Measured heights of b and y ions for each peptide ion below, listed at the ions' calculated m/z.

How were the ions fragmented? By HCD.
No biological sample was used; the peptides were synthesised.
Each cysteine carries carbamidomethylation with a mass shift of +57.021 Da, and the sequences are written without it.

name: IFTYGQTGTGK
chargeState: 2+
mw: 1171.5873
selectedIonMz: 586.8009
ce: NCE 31
peakList:
  147.113: 35  # y1
  204.134: 19  # y2
  261.160: 52  # b2
  362.203: 24  # y4
  362.207: 24  # b3
  463.251: 16  # y5
  525.271: 6  # b4
  582.292: 7  # b5
  591.310: 8  # y6
  648.331: 54  # y7
  811.394: 46  # y8
  811.398: 46  # b7
  912.442: 100  # y9
  1059.510: 23  # y10

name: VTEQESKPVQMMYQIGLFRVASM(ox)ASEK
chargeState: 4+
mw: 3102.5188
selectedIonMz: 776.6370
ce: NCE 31
peakList:
  147.113: 19  # y1
  201.123: 41  # b2
  276.155: 3  # y2
  363.187: 4  # y3
  434.225: 3  # y4
  458.225: 3  # b4
  563.791: 9  # b10++
  587.267: 13  # b5
  629.311: 2  # b11++
  656.340: 35  # y12++
  668.292: 3  # y6
  694.831: 3  # b12++
  712.882: 31  # y13++
  768.051: 3  # y20+++
  776.911: 100  # y14++
  802.394: 3  # b7
  839.760: 11  # y22+++
  858.443: 51  # y15++
  882.774: 8  # y23+++
  899.447: 10  # b8
  914.453: 9  # b24+++
  923.963: 26  # y16++
  925.461: 25  # y24+++
  968.475: 27  # y25+++
  989.483: 30  # y17++
  1002.157: 12  # y26+++
  1053.513: 11  # y18++
  1151.573: 38  # y20++

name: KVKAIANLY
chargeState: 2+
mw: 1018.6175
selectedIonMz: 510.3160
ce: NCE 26
peakList:
  182.081: 70  # y1
  228.171: 10  # b2
  295.165: 52  # y2
  356.266: 7  # b3
  363.237: 24  # b7++
  409.208: 3  # y3
  419.779: 95  # b8++
  427.303: 7  # b4
  480.245: 8  # y4
  540.387: 33  # b5
  611.424: 24  # b6
  664.366: 3  # y6
  725.467: 100  # b7
  792.461: 19  # y7
  838.551: 73  # b8
  891.530: 17  # y8

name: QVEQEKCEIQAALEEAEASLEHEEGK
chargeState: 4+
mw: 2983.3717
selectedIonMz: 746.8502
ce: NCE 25
peakList:
  147.113: 3  # y1
  204.134: 11  # y2
  228.134: 18  # b2
  333.177: 3  # y3
  357.177: 6  # b3
  421.206: 2  # y7++
  451.705: 1  # b7++
  462.219: 6  # y4
  464.722: 4  # y8++
  485.235: 1  # b4
  500.241: 7  # y9++
  516.227: 12  # b8++
  524.246: 4  # y14+++
  547.925: 1  # y15+++
  564.762: 13  # y10++
  571.604: 3  # y16+++
  572.769: 14  # b9++
  599.278: 6  # y5
  600.281: 13  # y11++
  614.278: 11  # b5
  614.290: 11  # y17+++
  636.798: 12  # b10++
  651.985: 5  # y18+++
  664.802: 29  # y12++
  672.317: 15  # b11++
  707.835: 12  # b12++
  728.321: 14  # y6
  729.323: 56  # y13++
  748.343: 2  # y20+++
  764.377: 4  # b13++
  785.865: 60  # y14++
  791.041: 8  # y21+++
  821.384: 75  # y15++
  828.898: 3  # b14++
  834.055: 6  # y22+++
  841.405: 6  # y7
  856.902: 100  # y16++
  876.741: 11  # y23+++
  893.420: 2  # b15++
  919.755: 49  # y24+++
  920.932: 78  # y17++
  928.437: 18  # y8
  928.938: 2  # b16++
  952.778: 4  # y25+++
  977.474: 12  # y18++
  999.474: 12  # y9
  1031.446: 5  # b8
  1041.995: 3  # y19++
  1122.010: 2  # y20++
  1128.517: 13  # y10
  1144.530: 6  # b9
  1186.058: 1  # y21++
  1199.554: 5  # y11
  1328.596: 3  # y12
  1457.639: 3  # y13

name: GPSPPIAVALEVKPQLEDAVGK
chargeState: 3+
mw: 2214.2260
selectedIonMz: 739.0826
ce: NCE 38
peakList:
  147.113: 32  # y1
  155.081: 77  # b2
  204.134: 93  # y2
  242.114: 24  # b3
  303.203: 22  # y3
  339.166: 34  # b4
  374.240: 31  # y4
  436.219: 10  # b5
  478.756: 20  # y9++
  489.267: 18  # y5
  542.803: 8  # y10++
  549.303: 26  # b6
  592.338: 10  # y11++
  618.309: 11  # y6
  620.340: 42  # b7
  713.401: 6  # y13++
  719.409: 35  # b8
  731.393: 23  # y7
  748.920: 12  # y14++
  790.446: 28  # b9
  798.454: 7  # y15++
  833.972: 13  # y16++
  859.452: 10  # y8
  903.530: 12  # b10
  939.041: 11  # y18++
  956.505: 100  # y9
  1032.572: 15  # b11
  1084.600: 17  # y10
  1131.641: 6  # b12
  1183.668: 12  # y11
  1312.711: 12  # y12
  1425.795: 7  # y13
  1496.832: 11  # y14
  1595.900: 5  # y15

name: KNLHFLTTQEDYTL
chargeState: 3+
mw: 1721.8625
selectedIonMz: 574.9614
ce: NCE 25
peakList:
  132.102: 58  # y1
  233.150: 62  # y2
  247.148: 1  # b4++
  320.682: 3  # b5++
  356.229: 1  # b3
  377.224: 7  # b6++
  396.213: 2  # y3
  427.748: 4  # b7++
  478.272: 2  # b8++
  493.288: 6  # b4
  542.301: 12  # b9++
  606.822: 14  # b10++
  640.357: 5  # b5
  664.336: 100  # b11++
  745.867: 67  # b12++
  753.441: 5  # b6
  796.391: 48  # b13++
  854.488: 3  # b7
  955.536: 2  # b8
  1083.595: 1  # b9
  1212.637: 1  # b10
  1327.664: 2  # b11

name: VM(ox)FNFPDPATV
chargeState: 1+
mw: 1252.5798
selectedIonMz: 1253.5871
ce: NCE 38
peakList:
  219.134: 43  # y2
  247.111: 100  # b2
  290.171: 6  # y3
  387.224: 82  # y4
  394.180: 26  # b3
  502.251: 7  # y5
  508.222: 17  # b4
  599.304: 13  # y6
  655.291: 8  # b5
  746.372: 7  # y7

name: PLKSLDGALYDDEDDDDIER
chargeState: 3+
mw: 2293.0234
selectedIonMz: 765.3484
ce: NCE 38
peakList:
  175.119: 95  # y1
  211.144: 25  # b2
  304.162: 23  # y2
  339.239: 27  # b3
  391.724: 15  # b8++
  417.246: 100  # y3
  426.271: 6  # b4
  532.273: 78  # y4
  539.355: 6  # b5
  647.299: 62  # y5
  654.382: 25  # b6
  762.326: 84  # y6
  782.441: 69  # b8
  877.353: 86  # y7
  878.345: 21  # y15++
  895.525: 40  # b9
  1006.396: 56  # y8
  1121.423: 64  # y9
  1236.450: 70  # y10
  1399.513: 23  # y11

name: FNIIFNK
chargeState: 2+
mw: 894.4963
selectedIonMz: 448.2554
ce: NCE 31
peakList:
  147.113: 17  # y1
  261.156: 58  # y2
  261.158: 58  # y4++
  262.119: 100  # b2
  375.203: 17  # b3
  408.224: 85  # y3
  488.287: 4  # b4
  521.308: 62  # y4
  634.392: 51  # y5
  748.435: 34  # y6